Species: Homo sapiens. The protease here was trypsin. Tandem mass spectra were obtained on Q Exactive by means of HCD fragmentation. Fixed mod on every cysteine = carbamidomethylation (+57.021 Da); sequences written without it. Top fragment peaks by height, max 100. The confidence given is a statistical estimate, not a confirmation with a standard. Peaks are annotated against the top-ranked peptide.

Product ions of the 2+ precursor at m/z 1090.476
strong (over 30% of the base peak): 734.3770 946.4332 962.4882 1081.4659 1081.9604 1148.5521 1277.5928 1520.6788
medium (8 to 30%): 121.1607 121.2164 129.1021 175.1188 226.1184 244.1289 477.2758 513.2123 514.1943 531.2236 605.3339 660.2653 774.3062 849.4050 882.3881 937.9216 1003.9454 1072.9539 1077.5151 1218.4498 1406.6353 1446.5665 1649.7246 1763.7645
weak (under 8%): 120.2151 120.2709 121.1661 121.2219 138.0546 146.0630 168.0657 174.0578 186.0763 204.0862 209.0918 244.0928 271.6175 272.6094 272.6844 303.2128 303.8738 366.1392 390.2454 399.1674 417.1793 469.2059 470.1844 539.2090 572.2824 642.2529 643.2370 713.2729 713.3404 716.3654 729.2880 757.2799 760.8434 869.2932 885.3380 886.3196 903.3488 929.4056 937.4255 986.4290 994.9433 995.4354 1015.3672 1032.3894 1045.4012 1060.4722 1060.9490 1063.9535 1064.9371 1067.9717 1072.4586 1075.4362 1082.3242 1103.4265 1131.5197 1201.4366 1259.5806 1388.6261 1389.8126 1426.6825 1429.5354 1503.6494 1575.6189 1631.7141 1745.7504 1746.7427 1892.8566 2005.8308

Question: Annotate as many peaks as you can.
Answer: y1 175.1188 | y2 303.2128 | y3 390.2454 | y4 477.2758 | y5 605.3339 | y6 734.3770 | y7 849.4050 | y8 962.4882 | y9 1077.5151 | y10 1148.5521 | y11 1277.5928 | y12 1406.6353 | y13 1520.6788 | y13^2 760.8434 | y14 1649.7246 | y15 1763.7645 | y15^2 882.3881 | y16^2 946.4332 | y17^2 1003.9454 | b1 174.0578 | b3 417.1793 | b4 531.2236 | b5 660.2653 | b6 774.3062 | b7 903.3488 | b8 1032.3894 | b9 1103.4265 | b10 1218.4498 | b12 1446.5665 | b13 1575.6189 | b17 2005.8308 | y6-H2O 716.3654 | y10-NH3 1131.5197 | y11-H2O 1259.5806 | y12-H2O 1388.6261 | y13-NH3 1503.6494 | y14-H2O 1631.7141 | y15-H2O 1745.7504 | y15-NH3 1746.7427 | y16-H2O^2 937.4255 | y16-NH3^2 937.9216 | y17-H2O^2 994.9433 | y17-NH3^2 995.4354 | b3-H2O 399.1674 | b4-H2O 513.2123 | b4-NH3 514.1943 | b5-H2O 642.2529 | b5-NH3 643.2370 | b6-NH3 757.2799 | b7-H2O 885.3380 | b7-NH3 886.3196 | b8-NH3 1015.3672 | b10-NH3 1201.4366 | b12-NH3 1429.5354 | a1 146.0630 | a9 1075.4362 | precursor-H2O^2 1081.4659 | precursor-NH3^2 1081.9604 | int(NE) 244.0928 | int(DK) 244.1289

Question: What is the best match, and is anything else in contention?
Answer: [+42.0106]-MDKNENEEADLDEQSSKR (99%)

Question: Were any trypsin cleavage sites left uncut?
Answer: 2 found, after K3 and K17.

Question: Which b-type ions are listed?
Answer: b1, b3, b4, b5, b6, b7, b8, b9, b10, b12, b13 and b17.

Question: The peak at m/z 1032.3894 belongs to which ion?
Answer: The ion b8 gives the peak at m/z 1032.3894; it corresponds to the first 8 residues (MDKNENEE), charge 1+.

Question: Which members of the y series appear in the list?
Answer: y1, y2, y3, y4, y5, y6, y7, y8, y9, y10, y11, y12, y13, y14, y15, y16 and y17.